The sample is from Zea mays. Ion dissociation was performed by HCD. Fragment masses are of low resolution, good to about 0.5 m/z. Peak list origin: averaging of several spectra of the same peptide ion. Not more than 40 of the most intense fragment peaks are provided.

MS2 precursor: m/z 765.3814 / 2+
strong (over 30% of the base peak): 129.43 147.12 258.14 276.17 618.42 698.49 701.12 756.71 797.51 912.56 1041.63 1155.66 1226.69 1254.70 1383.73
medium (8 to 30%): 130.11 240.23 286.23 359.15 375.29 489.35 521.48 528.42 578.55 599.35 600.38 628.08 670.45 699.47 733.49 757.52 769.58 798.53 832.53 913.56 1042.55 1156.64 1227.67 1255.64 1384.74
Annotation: [(147.12, "y(1)"), (276.17, "y(2)"), (375.29, "y(3)"), (489.35, "y(4)"), (618.42, "y(5)"), (733.49, "y(6)"), (832.53, "y(7)"), (701.12, "y(12)²⁺"), (286.23, "b(2)"), (528.42, "b(4)"), (599.35, "b(5)"), (698.49, "b(6)"), (797.51, "b(7)"), (912.56, "b(8)"), (1041.63, "b(9)"), (521.48, "b(9)²⁺"), (1155.66, "b(10)"), (578.55, "b(10)²⁺"), (1254.70, "b(11)"), (628.08, "b(11)²⁺"), (1383.73, "b(12)"), (130.11, "y(1)-NH3"), (258.14, "a(2)"), (670.45, "a(6)"), (756.71, "p-H2O²⁺"), (699.47, "b(6) isotope"), (798.53, "b(7) isotope"), (1042.55, "b(9) isotope"), (1156.64, "b(10) isotope"), (1255.64, "b(11) isotope"), (1384.74, "b(12) isotope")]
Sequence: ERNQAVVDENVEK [99%]
Explained intensity: 84%
Protein match: Glutathione S-transferase 4 (GST4, P46420)
Taxon: Zea mays
Residues whose order the peaks leave open: N3-Q4